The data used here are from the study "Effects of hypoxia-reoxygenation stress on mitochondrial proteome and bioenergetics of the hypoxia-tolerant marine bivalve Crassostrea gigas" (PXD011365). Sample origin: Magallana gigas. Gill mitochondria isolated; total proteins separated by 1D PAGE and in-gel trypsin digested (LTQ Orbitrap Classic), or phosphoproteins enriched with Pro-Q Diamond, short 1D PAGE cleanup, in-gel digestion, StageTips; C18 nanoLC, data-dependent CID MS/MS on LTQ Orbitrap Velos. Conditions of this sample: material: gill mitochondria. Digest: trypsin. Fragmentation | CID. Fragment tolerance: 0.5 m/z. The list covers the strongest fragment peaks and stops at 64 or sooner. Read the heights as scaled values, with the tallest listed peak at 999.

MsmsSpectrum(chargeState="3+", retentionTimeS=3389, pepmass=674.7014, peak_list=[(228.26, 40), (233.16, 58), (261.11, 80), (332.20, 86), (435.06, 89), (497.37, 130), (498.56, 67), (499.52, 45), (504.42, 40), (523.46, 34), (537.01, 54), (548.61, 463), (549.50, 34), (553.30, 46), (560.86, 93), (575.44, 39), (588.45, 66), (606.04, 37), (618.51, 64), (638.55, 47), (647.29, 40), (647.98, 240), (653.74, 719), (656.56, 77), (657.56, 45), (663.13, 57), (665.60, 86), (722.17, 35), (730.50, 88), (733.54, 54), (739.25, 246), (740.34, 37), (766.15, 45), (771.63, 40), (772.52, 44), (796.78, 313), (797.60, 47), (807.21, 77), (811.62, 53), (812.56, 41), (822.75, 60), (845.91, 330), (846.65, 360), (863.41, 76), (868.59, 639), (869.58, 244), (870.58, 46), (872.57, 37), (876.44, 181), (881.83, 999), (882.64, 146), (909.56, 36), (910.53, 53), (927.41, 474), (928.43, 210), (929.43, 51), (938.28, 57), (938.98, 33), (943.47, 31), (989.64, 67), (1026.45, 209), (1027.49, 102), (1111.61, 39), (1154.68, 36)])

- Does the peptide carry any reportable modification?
  Yes, record oxidation on M1.

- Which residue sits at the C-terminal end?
  Lysine, written K.

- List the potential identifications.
  M[Oxidation]LAVDHEDVKPDILILGK - 0.99

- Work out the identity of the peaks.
  233.16  a2+
261.11  b2+
332.20  b3+
435.06  y8++
548.61  y10++
606.04  y11++
638.55  y6-H2O+
656.56  y6+
739.25  y13++
771.63  y7+
796.78  y14++ or b14++
845.91  y15++
868.59  y8+
869.58  y8+ isotope
881.83  y16++
927.41  b8+
928.43  b8+ isotope
1026.45  b9+
1027.49  b9+ isotope
1154.68  b10+

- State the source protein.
  Ornithine aminotransferase (A0A8W8IR71), residues 300 to 317 (not unique: other genes encoding it, 1).

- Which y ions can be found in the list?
  y6, y7, y8, y10, y11, y13, y15 and y16.

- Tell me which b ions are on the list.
  b2, b3, b8, b9 and b10.